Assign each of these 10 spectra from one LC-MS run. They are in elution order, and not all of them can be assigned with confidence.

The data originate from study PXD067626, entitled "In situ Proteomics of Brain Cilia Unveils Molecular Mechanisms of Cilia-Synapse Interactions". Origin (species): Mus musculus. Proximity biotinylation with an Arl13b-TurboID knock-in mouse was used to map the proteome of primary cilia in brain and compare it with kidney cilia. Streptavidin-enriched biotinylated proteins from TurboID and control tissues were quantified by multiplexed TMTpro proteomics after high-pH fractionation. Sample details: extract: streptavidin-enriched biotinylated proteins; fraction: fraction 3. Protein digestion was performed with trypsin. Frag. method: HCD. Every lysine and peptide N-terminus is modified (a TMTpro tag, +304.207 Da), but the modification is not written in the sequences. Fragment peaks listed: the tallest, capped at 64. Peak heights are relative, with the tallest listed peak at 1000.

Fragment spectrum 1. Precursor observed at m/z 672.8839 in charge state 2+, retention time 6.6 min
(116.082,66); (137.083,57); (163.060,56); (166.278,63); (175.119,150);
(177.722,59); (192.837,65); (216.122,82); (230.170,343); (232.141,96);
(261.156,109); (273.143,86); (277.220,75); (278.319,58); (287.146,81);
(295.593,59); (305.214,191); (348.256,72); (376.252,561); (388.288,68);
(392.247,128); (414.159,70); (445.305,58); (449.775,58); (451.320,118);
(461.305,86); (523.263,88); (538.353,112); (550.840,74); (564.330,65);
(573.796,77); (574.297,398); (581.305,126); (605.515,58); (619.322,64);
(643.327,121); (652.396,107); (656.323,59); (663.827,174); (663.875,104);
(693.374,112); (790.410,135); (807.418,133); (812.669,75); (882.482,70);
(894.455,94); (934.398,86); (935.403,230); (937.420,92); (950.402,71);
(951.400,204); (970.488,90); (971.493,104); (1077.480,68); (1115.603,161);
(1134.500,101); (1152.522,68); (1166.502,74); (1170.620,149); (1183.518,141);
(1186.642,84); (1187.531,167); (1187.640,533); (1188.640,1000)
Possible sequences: {"SATENSK": "strong"}
Bonds covered: 6 of 6 | Observed mass: 1343.753 Da | Order not shown by the fragments: none
Identified fragments:
* 305.214 = tag ion
* 807.418 = b_5
* 392.247 = b_1
* 451.320 = y_1
* 693.374 = b_4
* 538.353 = y_2
* 652.396 = y_3
* 663.875 = parent-H2O++
* 894.455 = b_6
* 882.482 = y_5
* 564.330 = b_3

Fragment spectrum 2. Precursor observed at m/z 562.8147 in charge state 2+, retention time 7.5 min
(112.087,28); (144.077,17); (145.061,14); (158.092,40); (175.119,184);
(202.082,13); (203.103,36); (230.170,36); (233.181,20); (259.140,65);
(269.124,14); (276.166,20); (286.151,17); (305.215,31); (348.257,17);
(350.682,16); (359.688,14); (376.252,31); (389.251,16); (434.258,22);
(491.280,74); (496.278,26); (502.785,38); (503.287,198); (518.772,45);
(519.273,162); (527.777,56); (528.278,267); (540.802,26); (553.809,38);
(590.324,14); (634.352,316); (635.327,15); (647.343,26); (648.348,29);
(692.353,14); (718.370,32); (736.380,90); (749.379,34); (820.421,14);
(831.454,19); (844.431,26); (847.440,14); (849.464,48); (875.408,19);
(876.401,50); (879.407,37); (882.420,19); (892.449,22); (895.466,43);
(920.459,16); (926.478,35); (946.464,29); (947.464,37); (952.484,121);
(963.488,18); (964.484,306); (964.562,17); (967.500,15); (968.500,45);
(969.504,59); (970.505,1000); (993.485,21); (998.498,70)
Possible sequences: unknown
Observed mass: 1123.615 Da

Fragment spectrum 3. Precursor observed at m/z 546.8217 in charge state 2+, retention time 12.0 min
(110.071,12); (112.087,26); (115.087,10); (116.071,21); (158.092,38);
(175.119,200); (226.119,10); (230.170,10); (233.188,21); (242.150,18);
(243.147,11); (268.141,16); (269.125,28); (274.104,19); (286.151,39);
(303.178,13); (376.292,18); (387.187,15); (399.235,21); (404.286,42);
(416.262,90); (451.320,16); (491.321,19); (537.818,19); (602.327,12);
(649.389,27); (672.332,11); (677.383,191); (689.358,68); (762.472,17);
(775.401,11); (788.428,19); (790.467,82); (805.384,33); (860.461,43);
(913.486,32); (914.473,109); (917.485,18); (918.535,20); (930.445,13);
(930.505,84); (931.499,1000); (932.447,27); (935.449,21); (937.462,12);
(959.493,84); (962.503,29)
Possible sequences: {"VSGELQR": "strong"}
Bonds covered: 5 of 6 | Observed mass: 1091.629 Da | Order not shown by the fragments: G3-E4
Identified fragments:
* 175.119 = y_1
* 677.383 = b_4
* 416.262 = y_3
* 790.467 = b_5
* 689.358 = y_6
* 404.286 = b_1
* 286.151 = y_2-NH3
* 158.092 = y_1-NH3
* 649.389 = a_4
* 112.087 = R-NH3 immonium
* 399.235 = y_3-NH3
* 918.535 = b_6
* 537.818 = parent-H2O++
* 491.321 = b_2
* 274.104 = internal SGE
* 376.292 = a_1
* 762.472 = a_5
* 387.187 = internal SGEL
* 303.178 = y_2
* 602.327 = y_5
* 672.332 = y_6-NH3

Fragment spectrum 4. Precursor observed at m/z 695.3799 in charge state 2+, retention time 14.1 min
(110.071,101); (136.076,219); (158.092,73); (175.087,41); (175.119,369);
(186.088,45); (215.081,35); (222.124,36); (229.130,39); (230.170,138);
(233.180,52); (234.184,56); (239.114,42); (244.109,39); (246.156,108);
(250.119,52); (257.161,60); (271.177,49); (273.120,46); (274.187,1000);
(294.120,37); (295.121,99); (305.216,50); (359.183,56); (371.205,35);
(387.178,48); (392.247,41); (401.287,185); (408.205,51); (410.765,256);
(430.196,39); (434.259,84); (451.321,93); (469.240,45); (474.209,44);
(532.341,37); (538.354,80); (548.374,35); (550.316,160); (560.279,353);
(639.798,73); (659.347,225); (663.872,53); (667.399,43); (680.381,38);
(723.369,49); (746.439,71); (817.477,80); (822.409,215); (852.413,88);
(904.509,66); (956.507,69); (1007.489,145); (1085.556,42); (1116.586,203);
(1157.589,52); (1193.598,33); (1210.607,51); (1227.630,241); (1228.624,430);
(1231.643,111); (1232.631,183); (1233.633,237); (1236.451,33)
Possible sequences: {"ESMAESK": "strong"}
Bonds covered: 4 of 6 | Observed mass: 1388.745 Da | Order not shown by the fragments: S2-A4
Identified fragments:
* 451.321 = y_1
* 852.413 = b_5
* 434.259 = b_1
* 538.354 = y_2
* 956.507 = y_6
* 305.216 = tag ion
* 723.369 = b_4
* 667.399 = y_3

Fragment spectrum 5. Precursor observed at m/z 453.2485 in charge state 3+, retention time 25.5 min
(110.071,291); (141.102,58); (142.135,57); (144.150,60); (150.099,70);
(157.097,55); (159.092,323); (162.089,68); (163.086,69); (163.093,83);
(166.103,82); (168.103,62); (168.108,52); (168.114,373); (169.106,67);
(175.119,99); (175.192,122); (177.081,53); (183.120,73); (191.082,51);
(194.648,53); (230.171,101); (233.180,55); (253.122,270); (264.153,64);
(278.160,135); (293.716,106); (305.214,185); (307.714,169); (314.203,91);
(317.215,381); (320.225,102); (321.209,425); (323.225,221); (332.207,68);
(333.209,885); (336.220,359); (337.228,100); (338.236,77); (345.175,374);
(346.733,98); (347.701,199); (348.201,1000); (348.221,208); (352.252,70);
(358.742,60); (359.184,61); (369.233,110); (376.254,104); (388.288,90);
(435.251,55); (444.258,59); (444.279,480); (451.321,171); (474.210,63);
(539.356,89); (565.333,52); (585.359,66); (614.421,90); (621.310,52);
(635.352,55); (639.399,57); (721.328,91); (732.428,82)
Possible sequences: unidentified
Observed mass: 1356.724 Da

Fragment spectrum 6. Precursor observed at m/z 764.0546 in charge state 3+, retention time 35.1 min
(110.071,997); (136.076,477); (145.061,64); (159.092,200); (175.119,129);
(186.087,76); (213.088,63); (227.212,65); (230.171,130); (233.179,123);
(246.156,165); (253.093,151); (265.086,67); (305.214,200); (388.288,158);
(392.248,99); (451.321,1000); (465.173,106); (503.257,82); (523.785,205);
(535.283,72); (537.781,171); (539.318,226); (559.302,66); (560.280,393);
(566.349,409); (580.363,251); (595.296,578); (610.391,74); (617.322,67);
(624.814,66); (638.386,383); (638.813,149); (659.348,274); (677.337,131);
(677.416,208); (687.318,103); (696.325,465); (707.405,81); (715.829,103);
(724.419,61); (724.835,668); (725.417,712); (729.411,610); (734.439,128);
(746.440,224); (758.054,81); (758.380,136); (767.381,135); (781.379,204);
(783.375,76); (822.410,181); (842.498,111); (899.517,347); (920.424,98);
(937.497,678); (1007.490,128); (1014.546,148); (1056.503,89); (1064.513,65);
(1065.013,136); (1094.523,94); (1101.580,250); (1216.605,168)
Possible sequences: {"SFVSPDHDSDGLYDK": "very strong"}
Bonds covered: 13 of 14 | Observed mass: 2289.142 Da | Order not shown by the fragments: P5-D6
Identified fragments:
* 451.321 = y_1
* 110.071 = H immonium
* 725.417 = b_4
* 937.497 = b_6
* 724.835 = b_11++
* 729.411 = y_3
* 595.296 = b_8++
* 136.076 = Y immonium
* 696.325 = b_10++
* 566.349 = y_2
* 638.386 = b_3
* 899.517 = y_5
* 1101.580 = y_7
* 539.318 = b_2
* 781.379 = b_12++
* 305.214 = tag ion
* 537.781 = b_7++
* 1216.605 = y_8
* 253.093 = internal DH
* 638.813 = b_9++
* 1014.546 = y_6
* 758.380 = parent-NH3+++
* 677.337 = y_9++
* 842.498 = y_4
* 465.173 = internal PDHD
* 687.318 = b_10-H2O++
* 715.829 = b_11-H2O++
* 392.248 = b_1
* 920.424 = b_14++
* 707.405 = b_4-H2O
* 758.054 = parent-H2O+++
* 783.375 = y_11++
* 610.391 = a_3
* 213.088 = internal PD

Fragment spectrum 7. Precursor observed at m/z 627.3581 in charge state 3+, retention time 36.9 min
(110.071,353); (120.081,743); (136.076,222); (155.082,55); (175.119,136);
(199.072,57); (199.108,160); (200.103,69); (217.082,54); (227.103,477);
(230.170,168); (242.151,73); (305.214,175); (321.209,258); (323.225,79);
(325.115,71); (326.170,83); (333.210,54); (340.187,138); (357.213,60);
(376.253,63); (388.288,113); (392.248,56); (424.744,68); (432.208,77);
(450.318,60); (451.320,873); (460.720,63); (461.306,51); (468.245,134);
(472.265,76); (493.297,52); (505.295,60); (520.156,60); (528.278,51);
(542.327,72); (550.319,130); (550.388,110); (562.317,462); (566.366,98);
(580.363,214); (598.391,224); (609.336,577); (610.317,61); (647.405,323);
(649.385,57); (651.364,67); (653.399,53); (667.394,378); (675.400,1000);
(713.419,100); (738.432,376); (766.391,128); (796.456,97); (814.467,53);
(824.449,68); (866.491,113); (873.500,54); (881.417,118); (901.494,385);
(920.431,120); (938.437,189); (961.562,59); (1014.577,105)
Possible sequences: {"AEGIPELQASEK": "very strong"}
Bonds covered: 10 of 11 | Observed mass: 1879.052 Da | Order not shown by the fragments: P5-E6
Identified fragments:
* 675.400 = b_4
* 451.320 = y_1
* 562.317 = b_3
* 901.494 = b_6
* 667.394 = y_3
* 738.432 = y_4
* 647.405 = a_4
* 580.363 = y_2
* 305.214 = tag ion
* 340.187 = internal IPE
* 468.245 = internal PELQ
* 866.491 = y_5
* 1014.577 = b_7
* 424.744 = y_5-H2O++
* 651.364 = y_9-NH3++
* 376.253 = b_1
* 505.295 = b_2
* 961.562 = y_6-H2O
* 649.385 = y_3-H2O
* 873.500 = a_6

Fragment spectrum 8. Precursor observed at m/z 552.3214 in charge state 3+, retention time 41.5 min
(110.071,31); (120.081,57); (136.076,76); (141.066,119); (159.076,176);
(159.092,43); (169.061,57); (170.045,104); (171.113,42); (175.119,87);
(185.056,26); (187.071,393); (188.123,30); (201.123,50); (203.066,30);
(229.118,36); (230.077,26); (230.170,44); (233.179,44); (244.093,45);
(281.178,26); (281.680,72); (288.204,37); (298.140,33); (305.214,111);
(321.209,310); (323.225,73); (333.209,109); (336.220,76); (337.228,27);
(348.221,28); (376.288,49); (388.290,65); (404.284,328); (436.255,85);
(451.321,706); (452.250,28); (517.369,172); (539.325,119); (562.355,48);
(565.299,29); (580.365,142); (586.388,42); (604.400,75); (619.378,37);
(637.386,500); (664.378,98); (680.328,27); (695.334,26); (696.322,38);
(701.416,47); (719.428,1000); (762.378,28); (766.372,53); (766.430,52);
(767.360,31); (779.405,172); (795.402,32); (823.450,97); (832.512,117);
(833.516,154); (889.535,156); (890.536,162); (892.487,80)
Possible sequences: {"VLSDLGEGEK": "very strong"}
Bonds covered: 9 of 9 | Observed mass: 1653.942 Da | Order not shown by the fragments: none
Identified fragments:
* 719.428 = b_4
* 451.321 = y_1
* 637.386 = y_3
* 187.071 = internal GE
* 404.284 = b_1
* 159.076 = internal GE-CO
* 517.369 = b_2
* 890.536 = b_6 iso1
* 889.535 = b_6
* 580.365 = y_2
* 832.512 = b_5
* 305.214 = tag ion
* 823.450 = y_5
* 604.400 = b_3
* 281.680 = y_2-H2O++
* 169.061 = internal GE-H2O
* 766.430 = y_4
* 201.123 = internal LS
* 376.288 = a_1
* 562.355 = y_2-H2O
* 701.416 = b_4-H2O
* 244.093 = internal GEG
* 586.388 = b_3-H2O
* 171.113 = internal LG
* 619.378 = y_3-H2O
* 229.118 = internal DL
* 203.066 = internal SD
* 185.056 = internal SD-H2O

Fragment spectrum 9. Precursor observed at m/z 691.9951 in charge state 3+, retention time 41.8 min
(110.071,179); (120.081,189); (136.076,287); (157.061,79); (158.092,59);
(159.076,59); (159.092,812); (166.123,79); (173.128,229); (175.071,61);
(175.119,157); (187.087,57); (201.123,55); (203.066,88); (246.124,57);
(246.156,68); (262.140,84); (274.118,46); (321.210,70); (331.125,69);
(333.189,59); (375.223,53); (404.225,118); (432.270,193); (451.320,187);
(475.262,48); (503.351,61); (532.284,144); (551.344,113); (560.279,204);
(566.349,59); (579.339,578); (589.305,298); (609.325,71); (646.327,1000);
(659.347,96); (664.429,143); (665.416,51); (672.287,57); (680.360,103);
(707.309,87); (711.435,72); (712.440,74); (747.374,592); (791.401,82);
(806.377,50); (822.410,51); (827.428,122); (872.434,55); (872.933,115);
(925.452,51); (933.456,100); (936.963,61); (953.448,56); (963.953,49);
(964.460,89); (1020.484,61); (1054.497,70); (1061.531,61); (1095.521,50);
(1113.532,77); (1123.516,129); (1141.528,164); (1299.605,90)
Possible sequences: unidentified
Observed mass: 2072.963 Da

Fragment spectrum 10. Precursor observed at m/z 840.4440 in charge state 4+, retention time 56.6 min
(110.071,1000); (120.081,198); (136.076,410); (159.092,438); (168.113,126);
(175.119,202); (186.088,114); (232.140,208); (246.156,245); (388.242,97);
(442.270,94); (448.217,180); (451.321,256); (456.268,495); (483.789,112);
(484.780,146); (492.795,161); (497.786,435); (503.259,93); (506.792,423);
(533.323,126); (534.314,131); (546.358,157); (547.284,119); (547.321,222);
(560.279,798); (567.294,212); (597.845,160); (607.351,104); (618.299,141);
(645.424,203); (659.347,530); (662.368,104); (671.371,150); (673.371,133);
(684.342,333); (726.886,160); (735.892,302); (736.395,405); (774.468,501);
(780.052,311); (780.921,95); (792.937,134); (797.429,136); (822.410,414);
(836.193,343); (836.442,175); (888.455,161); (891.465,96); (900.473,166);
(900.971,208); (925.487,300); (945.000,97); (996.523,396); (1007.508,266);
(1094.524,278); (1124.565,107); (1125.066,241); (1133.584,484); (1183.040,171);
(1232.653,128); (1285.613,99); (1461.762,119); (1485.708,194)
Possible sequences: {"LQVEHTVTEEITDVDLVHAQIHVSEGR": "very strong"}
Bonds covered: 21 of 26 | Observed mass: 3357.747 Da | Order not shown by the fragments: L1-Q2, T8-E9, T12-D13, V14-D15, S24-E25
Identified fragments:
* 110.071 = H immonium
* 774.468 = b_4
* 456.268 = b_5++
* 1133.584 = y_10
* 497.786 = b_6-H2O++
* 506.792 = b_6++
* 736.395 = b_10++ iso1
* 996.523 = y_9
* 836.193 = parent-NH3++++
* 684.342 = y_6
* 735.892 = b_10++
* 925.487 = y_8
* 1125.066 = y_20++ iso1
* 547.321 = b_7-H2O++
* 567.294 = y_10++
* 232.140 = y_2
* 900.971 = b_13++ iso1
* 645.424 = b_3
* 175.119 = y_1
* 448.217 = y_4
* 836.442 = parent-NH3++++ iso1
* 900.473 = b_13++
* 888.455 = y_16++
* 726.886 = b_10-H2O++
* 597.845 = b_8-H2O++
* 546.358 = b_2
* 671.371 = b_9++
* 797.429 = y_7
* 673.371 = y_12++
* 1232.653 = y_11
* 547.284 = y_5
* 1124.565 = y_20++
* 662.368 = b_9-H2O++
* 945.000 = y_17++
* 891.465 = b_13-H2O++